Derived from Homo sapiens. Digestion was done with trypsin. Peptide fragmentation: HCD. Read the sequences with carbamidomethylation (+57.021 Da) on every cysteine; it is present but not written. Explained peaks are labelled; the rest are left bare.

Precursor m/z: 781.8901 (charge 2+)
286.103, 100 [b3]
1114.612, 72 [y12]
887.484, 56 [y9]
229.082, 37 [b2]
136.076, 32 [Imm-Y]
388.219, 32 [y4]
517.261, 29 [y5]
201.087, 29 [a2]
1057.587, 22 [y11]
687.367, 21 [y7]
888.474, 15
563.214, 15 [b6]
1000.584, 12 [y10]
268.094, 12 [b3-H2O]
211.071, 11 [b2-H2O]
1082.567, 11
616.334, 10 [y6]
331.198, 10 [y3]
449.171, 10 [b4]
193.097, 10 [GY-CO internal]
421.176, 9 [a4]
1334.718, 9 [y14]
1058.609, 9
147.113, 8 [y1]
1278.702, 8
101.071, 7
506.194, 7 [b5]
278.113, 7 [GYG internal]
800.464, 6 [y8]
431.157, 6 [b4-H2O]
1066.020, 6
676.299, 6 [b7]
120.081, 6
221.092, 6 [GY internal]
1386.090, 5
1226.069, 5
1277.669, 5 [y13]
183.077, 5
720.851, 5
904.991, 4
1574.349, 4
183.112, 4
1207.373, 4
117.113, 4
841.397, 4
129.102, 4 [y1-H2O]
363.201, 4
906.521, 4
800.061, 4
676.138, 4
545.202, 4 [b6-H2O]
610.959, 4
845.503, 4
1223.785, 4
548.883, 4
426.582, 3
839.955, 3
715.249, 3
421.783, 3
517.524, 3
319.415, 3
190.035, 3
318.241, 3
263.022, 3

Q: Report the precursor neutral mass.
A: Computed: 1561.766 Da. Method: (m/z − 1.00728) × 2.

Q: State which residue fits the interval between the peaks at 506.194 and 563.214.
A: With a residue mass of 57.021, glycine (G) matches the gap of 57.020.

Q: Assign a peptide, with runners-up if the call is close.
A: {"(ac)-DAGYGGISLAVEGPSK": "99%"}